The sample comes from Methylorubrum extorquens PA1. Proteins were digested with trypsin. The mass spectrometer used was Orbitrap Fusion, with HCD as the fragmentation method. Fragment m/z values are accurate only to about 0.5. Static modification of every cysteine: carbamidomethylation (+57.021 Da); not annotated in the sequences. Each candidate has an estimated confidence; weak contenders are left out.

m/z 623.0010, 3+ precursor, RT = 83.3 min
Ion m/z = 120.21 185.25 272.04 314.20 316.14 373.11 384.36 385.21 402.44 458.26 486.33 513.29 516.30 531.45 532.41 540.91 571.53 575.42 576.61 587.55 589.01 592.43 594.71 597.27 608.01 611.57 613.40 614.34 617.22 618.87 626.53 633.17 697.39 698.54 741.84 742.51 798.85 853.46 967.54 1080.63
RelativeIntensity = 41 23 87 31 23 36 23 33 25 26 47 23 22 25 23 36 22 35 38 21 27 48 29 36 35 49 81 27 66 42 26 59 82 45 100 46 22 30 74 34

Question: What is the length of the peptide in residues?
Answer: A total of 18 residues.

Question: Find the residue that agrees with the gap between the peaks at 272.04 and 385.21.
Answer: Measured gap 113.17 versus residue mass 113.08: a match to leucine or isoleucine (L/I).

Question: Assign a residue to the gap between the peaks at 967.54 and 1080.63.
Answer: Peak-to-peak difference 113.09; matches leucine or isoleucine (L/I), residue mass 113.08.

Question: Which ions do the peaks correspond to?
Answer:
mz,ion
272.04,b(3)+
385.21,b(4)+
513.29,y(4)+
540.91,y(10)++
576.61,y(11)++
617.22,precursor-H2O+++
626.53,y(5)+
633.17,y(12)++
697.39,y(6)+
741.84,y(14)++
798.85,y(15)++
853.46,y(8)+
967.54,y(9)+
1080.63,y(10)+

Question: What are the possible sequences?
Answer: GDVLSMLALNGVALNSHR
Confidence: 0.99

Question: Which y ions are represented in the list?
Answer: y4, y5, y6, y8, y9, y10, y11, y12, y14 and y15.

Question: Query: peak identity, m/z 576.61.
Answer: Peak m/z 576.61 -> y(11)++: the last 11 residues (ALNGVALNSHR), charge 2+.